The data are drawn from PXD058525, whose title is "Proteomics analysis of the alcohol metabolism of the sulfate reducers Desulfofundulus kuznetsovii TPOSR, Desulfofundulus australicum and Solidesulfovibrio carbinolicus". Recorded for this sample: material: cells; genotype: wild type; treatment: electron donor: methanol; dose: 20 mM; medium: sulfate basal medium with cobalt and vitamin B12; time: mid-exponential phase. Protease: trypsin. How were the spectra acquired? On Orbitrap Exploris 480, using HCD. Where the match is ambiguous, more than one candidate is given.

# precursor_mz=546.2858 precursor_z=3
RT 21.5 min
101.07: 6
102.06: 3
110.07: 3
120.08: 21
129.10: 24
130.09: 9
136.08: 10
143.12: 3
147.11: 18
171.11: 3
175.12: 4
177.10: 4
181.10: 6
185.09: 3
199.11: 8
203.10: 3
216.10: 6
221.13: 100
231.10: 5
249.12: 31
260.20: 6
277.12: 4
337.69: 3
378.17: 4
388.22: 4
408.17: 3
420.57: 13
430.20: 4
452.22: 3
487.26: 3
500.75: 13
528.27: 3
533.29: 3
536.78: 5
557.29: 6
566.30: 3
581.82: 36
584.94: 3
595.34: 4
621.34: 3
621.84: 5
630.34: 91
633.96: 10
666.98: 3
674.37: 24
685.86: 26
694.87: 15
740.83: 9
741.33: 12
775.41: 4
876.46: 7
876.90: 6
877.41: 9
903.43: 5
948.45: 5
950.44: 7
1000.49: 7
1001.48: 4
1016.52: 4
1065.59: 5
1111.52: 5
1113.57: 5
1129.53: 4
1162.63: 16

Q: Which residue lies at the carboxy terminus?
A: The residue is lysine (K).

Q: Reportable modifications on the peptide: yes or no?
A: No modification to report.

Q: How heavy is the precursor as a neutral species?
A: The calculation (m/z − 1.00728) × 3 returns 1635.836 Da.

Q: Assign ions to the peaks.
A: y1 +K at 147.11; y2 +I at 260.20; y5 +TAY at 595.34; y10(2+) at 533.29; y11 +P at 1162.63; y11(2+) at 581.82; y12(2+) +P at 630.34; y12(3+) at 420.57; y13(2+) +E at 694.87; b2 +TF at 249.12; b3 +E at 378.17; y1-H2O at 129.10; y1-NH3 at 130.09; y12-H2O(2+) at 621.34; y13-H2O(2+) at 685.86; a2 at 221.13; internal FE at 277.12; imm(E) at 102.06; imm(F) at 120.08; imm(Y) at 136.08; y12-H2O(2+)+i at 621.84

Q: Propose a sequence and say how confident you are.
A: TFEPPAAGRDTAYIK
How sure: 0.99
Alternatives: nothing close